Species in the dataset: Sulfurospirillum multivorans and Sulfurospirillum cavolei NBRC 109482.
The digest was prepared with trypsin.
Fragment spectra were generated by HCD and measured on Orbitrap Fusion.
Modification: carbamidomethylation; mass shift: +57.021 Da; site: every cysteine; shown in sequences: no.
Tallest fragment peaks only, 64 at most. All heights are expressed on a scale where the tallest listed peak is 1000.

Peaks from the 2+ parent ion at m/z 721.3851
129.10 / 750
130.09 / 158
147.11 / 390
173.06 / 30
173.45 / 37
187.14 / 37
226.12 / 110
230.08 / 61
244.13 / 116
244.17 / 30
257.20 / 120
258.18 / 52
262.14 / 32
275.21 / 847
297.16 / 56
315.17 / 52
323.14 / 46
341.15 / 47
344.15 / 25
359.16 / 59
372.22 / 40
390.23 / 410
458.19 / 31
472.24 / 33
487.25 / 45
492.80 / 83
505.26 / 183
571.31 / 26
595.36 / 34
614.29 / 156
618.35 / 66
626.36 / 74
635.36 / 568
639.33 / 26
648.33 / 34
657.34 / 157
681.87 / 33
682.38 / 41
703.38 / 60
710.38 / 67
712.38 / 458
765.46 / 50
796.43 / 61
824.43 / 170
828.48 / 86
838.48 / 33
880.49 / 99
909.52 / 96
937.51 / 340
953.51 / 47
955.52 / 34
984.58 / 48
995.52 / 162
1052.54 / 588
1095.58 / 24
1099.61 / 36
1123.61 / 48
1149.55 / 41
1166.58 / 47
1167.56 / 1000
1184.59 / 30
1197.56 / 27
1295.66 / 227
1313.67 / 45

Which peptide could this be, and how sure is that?
* GDGLDRPILN(+0.98)DKK | confident

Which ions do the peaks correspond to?
y1 +K at 147.11, y2 +K at 275.21, y3 +D at 390.23, y4 +N(+0.98) at 505.26, y5 +L at 618.35, y7 +PI at 828.48, y8 +R at 984.58, y8^2 at 492.80, y9 +D at 1099.61, y11^2 +GL at 635.36, b2 +GD at 173.06, b3 +G at 230.08, b5 +LD at 458.19, b6 +R at 614.29, b8 +PI at 824.43, b9 +L at 937.51, b10 +N(+0.98) at 1052.54, b11 +D at 1167.56, b12 +K at 1295.66, b12^2 at 648.33, y1-H2O at 129.10, y1-NH3 at 130.09, y2-H2O at 257.20, y2-NH3 at 258.18, y3-H2O at 372.22, y4-H2O at 487.25, y11-H2O^2 at 626.36, b11-H2O at 1149.55, b12-H2O^2 at 639.33, a8 at 796.43, a9 at 909.52, parent-H2O^2 at 712.38, internal DK at 244.13, internal LN(+0.98)D at 344.15, internal N(+0.98)DK at 359.16, internal LN(+0.98)DK at 472.24, internal PILN(+0.98)DK at 682.38

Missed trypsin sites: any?
Count: 1. Location: after K12.

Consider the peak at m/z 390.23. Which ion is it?
The annotation at m/z 390.23 is y3, which stands for the last 3 residues (DKK), charge 1+.

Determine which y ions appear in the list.
y1, y2, y3, y4, y5, y7, y8, y9 and y11.